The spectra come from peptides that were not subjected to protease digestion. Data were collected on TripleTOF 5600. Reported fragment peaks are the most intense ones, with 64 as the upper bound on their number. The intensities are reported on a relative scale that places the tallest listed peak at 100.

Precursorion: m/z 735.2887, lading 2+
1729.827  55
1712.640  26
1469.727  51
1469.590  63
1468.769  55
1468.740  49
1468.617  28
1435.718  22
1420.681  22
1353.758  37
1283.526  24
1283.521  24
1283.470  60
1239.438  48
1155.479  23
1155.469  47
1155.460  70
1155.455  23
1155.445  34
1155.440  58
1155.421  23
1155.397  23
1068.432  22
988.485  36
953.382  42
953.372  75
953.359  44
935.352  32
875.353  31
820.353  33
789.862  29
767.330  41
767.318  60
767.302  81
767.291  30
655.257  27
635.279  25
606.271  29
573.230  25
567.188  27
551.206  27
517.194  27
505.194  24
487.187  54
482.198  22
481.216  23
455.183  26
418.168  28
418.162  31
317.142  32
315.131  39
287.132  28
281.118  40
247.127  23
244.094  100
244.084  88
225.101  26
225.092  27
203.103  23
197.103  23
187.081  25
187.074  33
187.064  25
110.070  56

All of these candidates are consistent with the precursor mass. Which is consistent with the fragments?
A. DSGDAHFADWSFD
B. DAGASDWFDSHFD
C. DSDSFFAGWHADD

Choice B, DAGASDWFDSHFD. Looking at matched b and y ions, we get 1 for A, 12 for B and 0 for C.

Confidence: near certain
Labelled peaks: immonium H at 110.070; b2 at 187.074; b3 at 244.094; y2 at 281.118; a4 at 287.132; b4 at 315.131; y3 at 418.168; y4-H2O at 487.187; y4 at 505.194; b6 at 517.194; y6 at 767.302; y7-H2O at 935.352; y7 at 953.382; y8 at 1068.432; y9 at 1155.440; y11 at 1283.521